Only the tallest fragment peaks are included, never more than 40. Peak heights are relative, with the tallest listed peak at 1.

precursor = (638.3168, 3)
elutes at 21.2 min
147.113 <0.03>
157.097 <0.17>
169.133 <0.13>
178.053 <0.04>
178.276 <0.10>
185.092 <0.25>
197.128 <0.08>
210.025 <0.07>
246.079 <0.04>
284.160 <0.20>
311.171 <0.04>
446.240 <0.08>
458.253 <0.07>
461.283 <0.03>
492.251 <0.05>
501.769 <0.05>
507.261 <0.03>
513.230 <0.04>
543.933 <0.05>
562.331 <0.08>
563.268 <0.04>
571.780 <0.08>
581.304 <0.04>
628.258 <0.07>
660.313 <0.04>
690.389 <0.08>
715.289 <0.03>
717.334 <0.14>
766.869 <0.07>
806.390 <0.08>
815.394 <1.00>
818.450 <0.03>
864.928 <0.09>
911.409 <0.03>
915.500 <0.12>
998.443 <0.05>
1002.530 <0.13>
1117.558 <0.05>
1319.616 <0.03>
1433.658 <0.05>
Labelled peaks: 147.113 is y1 +K; 461.283 is y4 +SRA; 562.331 is y5 +T; 690.389 is y6 +Q; 818.450 is y7 +Q; 915.500 is y8 +P; 458.253 is y8++; 1002.530 is y9 +S; 501.769 is y9++; 1117.558 is y10 +D; 1319.616 is y12 +SD; 660.313 is y12++; 1433.658 is y13 +N; 717.334 is y13++; 766.869 is y14++ +V; 815.394 is y15++ +P; 543.933 is y15+++; 864.928 is y16++ +V; 185.092 is b2 +SP; 284.160 is b3 +V; 911.409 is b9; 998.443 is b10 +S; 806.390 is y15-H2O++; 157.097 is a2; 169.133 is int. PV-CO; 197.128 is int. PV; 311.171 is int. PVN; 513.230 is int. PVNSD; 628.258 is int. PVNSDD
Best match: SPVPVNSDDSPQQTSRAK (99%)
Mods: none | Formula: C78H129N25O31 | Monoisotopic mass: 1911.9286 Da | Mass error: -0.0 ppm | Bond coverage: 13 of 17 | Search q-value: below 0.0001 | From protein: Lung adenoma susceptibility protein 2 (LAS2, Q8IYD9) | Protein positions: 249-266 | Species: Homo sapiens | Order not shown by the fragments: S1-P2, S7-D8, S15-A17

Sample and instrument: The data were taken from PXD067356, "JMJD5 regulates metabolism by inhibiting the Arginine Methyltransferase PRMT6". The study covers Homo sapiens and Mus musculus. PAC digest on HILIC beads (KingFisher) with trypsin; nanoLC on 25 cm Aurora C18 column, 70 min gradient; Orbitrap Fusion Lumos, DIA mode (45 windows). The sample: genotype: JMJD5 wild type. Digest: trypsin. Recorded with HCD fragmentation (instrument: Orbitrap Fusion Lumos).